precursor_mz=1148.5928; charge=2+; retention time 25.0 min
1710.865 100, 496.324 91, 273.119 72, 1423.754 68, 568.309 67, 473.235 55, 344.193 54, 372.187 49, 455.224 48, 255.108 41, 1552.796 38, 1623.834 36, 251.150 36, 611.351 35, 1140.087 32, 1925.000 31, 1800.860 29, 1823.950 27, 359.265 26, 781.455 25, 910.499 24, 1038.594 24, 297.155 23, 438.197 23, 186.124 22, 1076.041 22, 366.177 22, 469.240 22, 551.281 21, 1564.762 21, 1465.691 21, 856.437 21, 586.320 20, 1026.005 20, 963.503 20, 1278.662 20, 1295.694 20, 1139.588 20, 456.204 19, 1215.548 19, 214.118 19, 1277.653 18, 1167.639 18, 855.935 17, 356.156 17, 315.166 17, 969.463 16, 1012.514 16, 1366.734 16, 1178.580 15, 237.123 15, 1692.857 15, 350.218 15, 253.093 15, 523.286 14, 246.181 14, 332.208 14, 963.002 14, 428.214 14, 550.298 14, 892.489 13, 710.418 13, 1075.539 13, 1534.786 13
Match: GTNVTISAEGAQEKEAVDHLVK
Posterior probability: 99%
Modifications: none | Chemical formula: C97H162N28O36 | Mass error: +0.2 ppm | Backbone bonds with an ion: 19 of 21 | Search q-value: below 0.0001 | Taxon: Aliivibrio salmonicida
Labelled peaks: NV-CO internal 186.124; NV internal 214.118; y2 246.181; HL internal 251.150; DH internal 253.093; b3-H2O 255.108; b3 273.119; TNV-H2O internal 297.155; TNV internal 315.166; a4 344.193; HLV internal 350.218; y3 359.265; DHL internal 366.177; b4 372.187; b5-H2O 455.224; b5-NH3 456.204; b5 473.235; y4 496.324; b6-H2O 568.309; b6 586.320; y5 611.351; y6 710.418; y7 781.455; y16++ 855.935; y16++ iso1 856.437; y8-H2O 892.489; y8 910.499; y18++ 963.002; y18++ iso1 963.503; b19++ 969.463; b20++ 1026.005; y9 1038.594; b21++ 1075.539; b21++ iso1 1076.041; parent-H2O++ 1139.588; parent-NH3++ 1140.087; y10 1167.639; y11-NH3 1278.662; y11 1295.694; y12 1366.734; y13 1423.754; y14-H2O 1534.786; y14 1552.796; y15 1623.834; y16-H2O 1692.857; y16 1710.865; b18 1800.860; y17 1823.950; y18 1925.000

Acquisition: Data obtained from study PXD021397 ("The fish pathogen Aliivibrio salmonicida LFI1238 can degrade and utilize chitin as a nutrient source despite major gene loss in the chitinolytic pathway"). Source species: Aliivibrio salmonicida LFI1238. Experimental condition: strain: LFI1238; medium: minimal medium with 1% beta-chitin as sole carbon source; time: mid-exponential phase. The proteins underwent trypsin digestion. The instrument in this experiment was Q Exactive; ions were fragmented by HCD.